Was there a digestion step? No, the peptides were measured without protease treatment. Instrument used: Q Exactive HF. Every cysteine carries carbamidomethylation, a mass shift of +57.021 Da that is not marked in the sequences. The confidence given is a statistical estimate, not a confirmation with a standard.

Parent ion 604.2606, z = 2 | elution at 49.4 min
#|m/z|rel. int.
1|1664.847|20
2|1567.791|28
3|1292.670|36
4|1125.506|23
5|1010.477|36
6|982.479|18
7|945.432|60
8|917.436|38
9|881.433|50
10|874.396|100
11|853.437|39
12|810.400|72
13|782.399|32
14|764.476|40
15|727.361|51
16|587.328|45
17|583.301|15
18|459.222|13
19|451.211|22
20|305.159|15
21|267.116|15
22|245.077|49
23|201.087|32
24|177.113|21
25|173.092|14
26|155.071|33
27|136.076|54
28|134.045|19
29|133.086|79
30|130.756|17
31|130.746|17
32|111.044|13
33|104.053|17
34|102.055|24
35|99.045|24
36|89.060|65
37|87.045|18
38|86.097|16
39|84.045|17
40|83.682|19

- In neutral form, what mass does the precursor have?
  1206.507 Da, found by subtracting 1.00728 from the m/z and multiplying the difference by 2.

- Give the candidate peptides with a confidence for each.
  MYRLYM(+15.99)AED
Certainty: very high

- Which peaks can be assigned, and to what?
  134.045 y1 +D, 451.211 b3 +MYR, 727.361 b5 +LY, 874.396 b6 +M(+15.99), 945.432 b7 +A, 245.077 y2-H2O, 810.400 b6-CH4SO, 881.433 b7-CH4SO, 1010.477 b8-CH4SO, 267.116 a2, 917.436 a7, 84.045 immonium E-H2O, 86.097 immonium L/I, 102.055 immonium E, 104.053 immonium M, 136.076 immonium Y

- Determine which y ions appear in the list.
  y1.

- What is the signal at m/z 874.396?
  m/z 874.396 is identified as b6, representing the first 6 residues (MYRLYM), charge 1+.

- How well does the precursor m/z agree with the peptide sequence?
  The calculated m/z equals 604.2597; accordingly, the error equals +1.4 ppm.